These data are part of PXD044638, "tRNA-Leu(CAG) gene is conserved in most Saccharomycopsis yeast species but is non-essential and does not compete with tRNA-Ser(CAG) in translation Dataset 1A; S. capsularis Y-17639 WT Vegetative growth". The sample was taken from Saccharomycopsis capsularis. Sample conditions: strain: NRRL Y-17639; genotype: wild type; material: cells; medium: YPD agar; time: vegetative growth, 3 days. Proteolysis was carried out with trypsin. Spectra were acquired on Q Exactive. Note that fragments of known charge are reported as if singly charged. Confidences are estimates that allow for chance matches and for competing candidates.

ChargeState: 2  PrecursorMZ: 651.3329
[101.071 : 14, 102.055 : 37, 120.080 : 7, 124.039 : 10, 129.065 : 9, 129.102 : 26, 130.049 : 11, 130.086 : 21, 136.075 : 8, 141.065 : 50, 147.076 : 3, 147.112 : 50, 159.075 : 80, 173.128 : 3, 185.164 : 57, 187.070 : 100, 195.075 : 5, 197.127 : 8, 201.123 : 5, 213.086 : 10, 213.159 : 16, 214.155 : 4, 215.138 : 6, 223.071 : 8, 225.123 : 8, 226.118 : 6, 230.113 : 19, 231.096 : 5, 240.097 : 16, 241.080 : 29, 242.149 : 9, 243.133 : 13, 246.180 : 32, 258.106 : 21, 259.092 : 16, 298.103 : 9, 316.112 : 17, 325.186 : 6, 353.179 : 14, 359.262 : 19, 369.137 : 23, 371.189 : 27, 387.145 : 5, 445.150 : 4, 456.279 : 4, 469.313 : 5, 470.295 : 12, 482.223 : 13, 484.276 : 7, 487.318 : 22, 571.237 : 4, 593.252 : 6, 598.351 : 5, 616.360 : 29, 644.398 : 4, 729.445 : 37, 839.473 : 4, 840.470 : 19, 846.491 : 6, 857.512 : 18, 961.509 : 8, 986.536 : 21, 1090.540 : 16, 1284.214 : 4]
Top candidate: GEEEQLEQIVK
ID confidence: very strong, 99%
PTMs: none
Calculated monoisotopic mass: 1300.6511 Da
Mass error: +0.1 ppm
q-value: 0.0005
Neutral mass: 1300.651 Da
Order not shown by the fragments: G1-E2
Assignments: {"y1": 147.112, "y2": 246.180, "y3": 359.262, "y4": 487.318, "y5": 616.360, "y6": 729.445, "y7": 857.512, "y8": 986.536, "b2": 187.070, "b3": 316.112, "b4": 445.150, "y1-H2O": 129.102, "y1-NH3": 130.086, "y4-H2O": 469.313, "y4-NH3": 470.295, "y5-H2O": 598.351, "y7-NH3": 840.470, "b3-H2O": 298.103, "a2": 159.075, "internal IV-CO": 185.164, "internal IV": 213.159, "internal QL-CO": 214.155, "internal LE-CO": 215.138, "internal LE-H2O": 225.123, "internal EQ-CO": 230.113, "internal EE-CO": 231.096, "internal EQ-H2O": 240.097, "internal EE-H2O": 241.080, "internal QL": 242.149, "internal LE": 243.133, "internal EQ": 258.106, "internal EE": 259.092, "internal EQL-H2O": 353.179, "internal EEQ-H2O": 369.137, "internal EQL": 371.189, "internal EEQ": 387.145, "internal LEQI": 484.276, "imm Q": 101.071, "imm E": 102.055}